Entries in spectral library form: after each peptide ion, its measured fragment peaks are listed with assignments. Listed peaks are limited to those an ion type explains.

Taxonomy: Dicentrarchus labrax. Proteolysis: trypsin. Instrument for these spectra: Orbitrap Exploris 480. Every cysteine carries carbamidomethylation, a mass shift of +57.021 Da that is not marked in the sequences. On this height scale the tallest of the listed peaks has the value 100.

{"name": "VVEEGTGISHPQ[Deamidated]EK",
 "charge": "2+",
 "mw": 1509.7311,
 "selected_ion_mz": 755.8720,
 "peaks": [[129.102,6.3,"y1-H2O"],[130.086,4.3,"y1-NH3"],[147.113,7.0,"y1"],[171.149,100.0,"a2"],[199.144,64.0,"b2"],[201.124,4.6,"internal IS"],[229.118,10.7,"internal VE"],[231.097,6.3,"internal EE-CO"],[241.082,6.4,"internal EE-H2O"],[258.144,8.0,"y2-H2O"],[259.093,9.9,"internal EE"],[276.155,13.8,"y2"],[316.114,3.5,"internal EEG"],[328.187,16.3,"b3"],[356.146,3.9,"internal PQ[Deamidated]E"],[358.161,5.2,"internal VEE"],[387.190,2.9,"y3-H2O"],[405.200,3.0,"y3"],[415.182,2.8,"internal VEEG"],[457.230,4.9,"b4"],[484.242,3.4,"y4-H2O"],[502.251,58.6,"y4"],[527.765,5.0,"y10++"],[583.281,5.1,"y11-H2O++"],[592.288,5.5,"y11++"],[597.289,3.0,"b6-H2O"],[621.301,4.4,"y5-H2O"],[639.306,15.0,"y5"],[647.800,14.1,"y12-H2O++"],[656.807,9.9,"y12++"],[697.333,3.0,"y13-H2O++"],[706.342,7.9,"y13++"],[726.343,26.3,"y6"],[839.427,6.5,"y7"],[896.447,27.9,"y8"],[981.499,3.8,"a10"],[991.486,3.5,"b10-H2O"],[997.492,11.4,"y9"],[1009.502,4.1,"b10"],[1036.507,5.9,"y10-H2O"],[1054.519,42.0,"y10"],[1165.552,7.5,"y11-H2O"],[1166.524,6.5,"y11-NH3"],[1183.562,23.7,"y11"],[1294.593,13.5,"y12-H2O"],[1312.603,43.5,"y12"]]}
Conf.: almost certain

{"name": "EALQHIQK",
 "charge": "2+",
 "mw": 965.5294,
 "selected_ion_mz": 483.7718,
 "peaks": [[129.102,100.0,"y1-H2O"],[130.086,20.6,"y1-NH3"],[147.113,30.4,"y1"],[173.092,19.4,"a2"],[183.076,8.2,"b2-H2O"],[201.087,14.2,"b2"],[257.161,7.9,"y2-H2O"],[258.145,10.3,"y2-NH3"],[275.172,8.0,"y2"],[379.209,10.4,"internal LQH"],[383.732,5.3,"y6++"],[388.256,7.8,"y3"],[474.768,16.7,"p-H2O++"],[525.315,19.7,"y4"],[561.278,12.2,"b5-H2O"],[579.289,5.1,"b5"],[636.349,10.3,"y5-NH3"],[653.374,10.1,"y5"],[674.363,7.8,"b6-H2O"],[766.459,11.9,"y6"],[802.427,6.6,"b7-H2O"]]}
Conf.: almost certain

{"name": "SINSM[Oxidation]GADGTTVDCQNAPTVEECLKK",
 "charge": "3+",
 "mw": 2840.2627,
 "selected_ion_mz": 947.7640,
 "peaks": [[129.102,21.5,"y1-H2O"],[130.086,8.4,"y1-NH3"],[133.043,8.0,"imm C(cam)"],[147.113,16.3,"y1"],[173.128,100.0,"a2"],[174.088,7.3,"internal NS-CO"],[201.123,40.9,"b2"],[202.082,10.2,"internal NS"],[235.076,6.2,"internal SM[Oxidation]"],[243.108,11.7,"internal QN"],[275.209,9.2,"y2"],[315.168,16.5,"b3"],[349.119,6.0,"internal NSM[Oxidation]"],[402.203,7.8,"b4"],[548.322,9.4,"y4"],[552.293,27.3,"y9++"],[587.815,7.2,"y10++"],[677.371,10.9,"y5"],[789.376,8.2,"y6-NH3"],[806.410,27.3,"y6"],[846.399,6.2,"y14++"],[895.925,8.6,"y15++"],[905.475,10.8,"y7"],[1006.526,9.6,"y8"],[1016.464,6.0,"y18-H2O++"],[1025.486,15.4,"y18++"],[1083.014,10.9,"y19++"],[1085.568,6.0,"y9-H2O"],[1103.577,97.8,"y9"],[1118.516,5.5,"y20++"],[1147.033,24.8,"y21++"],[1174.619,20.2,"y10"],[1288.666,19.3,"y11"],[1416.731,5.9,"y12"],[1576.747,8.7,"y13"],[1691.788,15.4,"y14"]]}
Conf.: almost certain

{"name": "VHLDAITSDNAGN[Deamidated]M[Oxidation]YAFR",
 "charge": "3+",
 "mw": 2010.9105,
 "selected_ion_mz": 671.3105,
 "peaks": [[120.081,32.3,"imm F"],[136.076,46.3,"imm Y"],[158.092,15.2,"y1-NH3"],[171.077,10.9,"internal TS-H2O"],[175.119,45.3,"y1"],[189.087,13.7,"internal TS"],[203.066,10.8,"internal SD"],[209.140,10.2,"a2"],[230.077,13.2,"internal DN"],[233.129,31.2,"b4++"],[237.135,67.9,"b2"],[251.150,11.1,"internal HL"],[300.156,17.5,"internal LDA"],[317.109,13.2,"internal SDN"],[322.188,28.8,"y2"],[350.219,27.4,"b3"],[375.711,9.7,"b7++"],[393.224,38.3,"y3"],[418.155,11.7,"internal TSDN"],[508.290,10.0,"a5"],[536.283,81.5,"b5"],[556.288,69.5,"y4"],[569.283,12.2,"b11++"],[621.373,17.2,"a6"],[639.327,27.1,"y5-CH4SO"],[649.368,100.0,"b6"],[703.323,30.4,"y5"],[732.404,30.2,"b7-H2O"],[750.417,25.0,"b7"],[754.356,24.4,"y6-CH4SO"],[811.376,76.4,"y7-CH4SO"],[818.351,30.0,"y6"],[875.375,96.7,"y7"],[882.415,19.7,"y8-CH4SO"],[934.466,9.7,"b9-H2O"],[946.414,19.8,"y8"],[952.475,35.7,"b9"],[1060.458,11.5,"y9"],[1066.522,16.1,"b10"]]}
Conf.: almost certain